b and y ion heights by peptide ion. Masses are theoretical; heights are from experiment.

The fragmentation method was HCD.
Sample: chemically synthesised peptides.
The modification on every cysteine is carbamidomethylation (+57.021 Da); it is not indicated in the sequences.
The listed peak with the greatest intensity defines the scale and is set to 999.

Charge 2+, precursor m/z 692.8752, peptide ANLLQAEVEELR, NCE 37
175.1190 150 y1
186.0873 999 b2
288.2030 220 y2
299.1714 470 b3
412.2554 30 b4
417.2456 90 y3
546.2882 90 y4
645.3566 190 y5
774.3992 180 y6
845.4363 509 y7
973.4949 529 y8
1086.5790 300 y9
1199.6631 50 y10

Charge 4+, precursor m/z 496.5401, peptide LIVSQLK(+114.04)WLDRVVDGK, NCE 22
204.1343 90 y2
227.1754 180 b2
326.2438 20 b3
443.9140 20 y10^3
451.2587 30 y8^2
524.2949 20 y12^3
544.2984 130 y9^2
553.3055 110 y13^3
586.3283 999 y14^3
594.0087 20 b14^3
598.3635 40 b9^2
624.0230 120 y15^3
665.3673 90 y10^2
721.9094 60 y11^2
785.9387 50 y12^2
829.4547 90 y13^2

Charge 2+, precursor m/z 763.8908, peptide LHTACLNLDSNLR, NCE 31
175.1190 70 y1
251.1503 999 b2
352.1979 190 b3
423.2350 30 b4
489.2780 270 y4
583.2657 50 b5
604.3049 60 y5
696.3497 30 b6
707.3488 310 y12^2
717.3890 60 y6
810.3927 20 b7
831.4319 200 y7
944.5160 160 y8
1038.5037 20 b9
1104.5466 240 y9
1175.5837 430 y10
1276.6315 829 y11

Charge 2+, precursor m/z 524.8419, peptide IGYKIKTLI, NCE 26
132.1019 260 y1
171.1128 190 b2
245.1860 270 y2
334.1761 80 b3
358.2574 60 y6^2
402.7525 90 b7^2
439.7891 290 y7^2
459.2946 839 b8^2
462.2711 160 b4
468.2999 999 y8^2
474.3286 170 y4
575.3552 190 b5
587.4127 220 y5
703.4501 180 b6
715.5076 220 y6
804.4978 729 b7
878.5710 130 y7
917.5818 230 b8
935.5924 400 y8

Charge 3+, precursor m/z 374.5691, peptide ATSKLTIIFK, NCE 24
147.1128 250 y1
173.0921 200 b2
204.1363 60 y3^2
260.6783 30 y4^2
294.1812 420 y2
301.6790 30 b6^2
311.2021 40 y5^2
388.2191 20 b4
407.2653 460 y3
431.7917 170 y7^2
475.3077 819 y8^2
501.3031 60 b5
520.3494 180 y4
525.8315 999 y9^2
602.3508 270 b6
621.3970 250 y5
715.4349 80 b7
734.4811 480 y6
862.5760 50 y7